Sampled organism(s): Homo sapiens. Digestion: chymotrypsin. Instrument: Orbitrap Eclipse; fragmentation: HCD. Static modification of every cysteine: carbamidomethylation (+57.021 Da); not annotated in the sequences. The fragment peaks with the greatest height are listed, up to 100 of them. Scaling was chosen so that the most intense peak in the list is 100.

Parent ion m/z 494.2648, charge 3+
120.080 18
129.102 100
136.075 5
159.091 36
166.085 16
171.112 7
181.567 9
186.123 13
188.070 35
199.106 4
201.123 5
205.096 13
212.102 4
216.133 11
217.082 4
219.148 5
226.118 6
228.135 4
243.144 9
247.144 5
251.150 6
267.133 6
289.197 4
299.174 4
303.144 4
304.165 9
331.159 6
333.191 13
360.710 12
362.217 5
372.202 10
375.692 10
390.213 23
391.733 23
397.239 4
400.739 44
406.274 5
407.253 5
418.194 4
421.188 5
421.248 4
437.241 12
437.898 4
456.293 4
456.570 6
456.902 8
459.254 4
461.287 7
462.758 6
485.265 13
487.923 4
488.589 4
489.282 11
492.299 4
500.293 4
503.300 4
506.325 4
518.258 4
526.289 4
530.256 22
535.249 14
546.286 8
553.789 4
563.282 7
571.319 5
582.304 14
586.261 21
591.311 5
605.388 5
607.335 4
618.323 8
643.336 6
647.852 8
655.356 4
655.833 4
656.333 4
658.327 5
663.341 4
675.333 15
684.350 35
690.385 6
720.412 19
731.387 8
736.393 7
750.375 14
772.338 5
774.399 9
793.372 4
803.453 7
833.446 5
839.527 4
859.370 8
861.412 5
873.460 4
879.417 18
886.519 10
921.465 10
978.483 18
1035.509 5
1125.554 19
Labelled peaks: 159.091: immonium W; 684.350: y12^2; 390.213: int GGKF; 1125.554: y9; 879.417: y7; 120.080: immonium F; 978.483: y8; 750.375: y6; 535.249: y4; 205.096: y1; 333.191: y2; 375.692: y6^2; 243.144: b5-H2O^2; 618.323: y10-H2O^2; 456.902: y12^3 M+1; 171.112: b2; 563.282: y9^2; 456.570: y12^3; 331.159: int KSD; 861.412: y7-H2O; 418.194: int SKSD; 503.300: b5; 228.135: b3; 656.333: y11^2 M+1; 663.341: y5; 655.833: y11^2; 459.254: int KSDK; 488.589: p-NH3^3
Likeliest peptide: IGGKFVESKSDKW [confident, 99%]
Modifications: none
Theoretical neutral mass: 1479.7722 Da
Mass error: +0.3 ppm
Bond coverage: 11 of 12
Source protein: Methylmalonate-semialdehyde/malonate-semialdehyde dehydrogenase [acylating], mitochondrial (ALDH6A1, Q02252)